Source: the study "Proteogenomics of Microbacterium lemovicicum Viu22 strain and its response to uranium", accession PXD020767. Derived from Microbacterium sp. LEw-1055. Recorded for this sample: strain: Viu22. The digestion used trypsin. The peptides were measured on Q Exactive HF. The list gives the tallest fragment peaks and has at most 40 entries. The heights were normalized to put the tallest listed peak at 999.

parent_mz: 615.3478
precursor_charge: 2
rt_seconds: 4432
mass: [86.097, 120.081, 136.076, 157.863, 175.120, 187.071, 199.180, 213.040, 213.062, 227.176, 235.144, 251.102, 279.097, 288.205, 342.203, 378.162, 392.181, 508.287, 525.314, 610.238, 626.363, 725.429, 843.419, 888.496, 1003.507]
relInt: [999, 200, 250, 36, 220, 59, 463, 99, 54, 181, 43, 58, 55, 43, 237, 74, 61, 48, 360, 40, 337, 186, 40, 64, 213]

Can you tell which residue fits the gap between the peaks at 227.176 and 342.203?
The peaks are 115.027 apart, matching aspartate (D) with residue mass 115.027.

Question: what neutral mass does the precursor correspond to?
A neutral mass of 1228.681 Da follows from (m/z − 1.00728) × 2.

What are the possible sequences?
LLDYVTPPGVR, almost certain, 99%

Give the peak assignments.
{"Imm-L/I": 86.097, "Imm-Y": 136.076, "y1": 175.120, "a2": 199.180, "b2": 227.176, "int(DY-CO)": 251.102, "int(DY)": 279.097, "b3": 342.203, "int(LDY)": 392.181, "y5-NH3": 508.287, "y5": 525.314, "y6": 626.363, "y7": 725.429, "y8": 888.496}

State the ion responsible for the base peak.
The signal at m/z 86.097 is annotated Imm-L/I: the immonium ion of leucine or isoleucine.

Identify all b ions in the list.
b2 and b3.

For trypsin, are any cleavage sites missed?
No, none.

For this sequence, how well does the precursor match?
Theory gives m/z 615.3481; the error is then -0.4 ppm.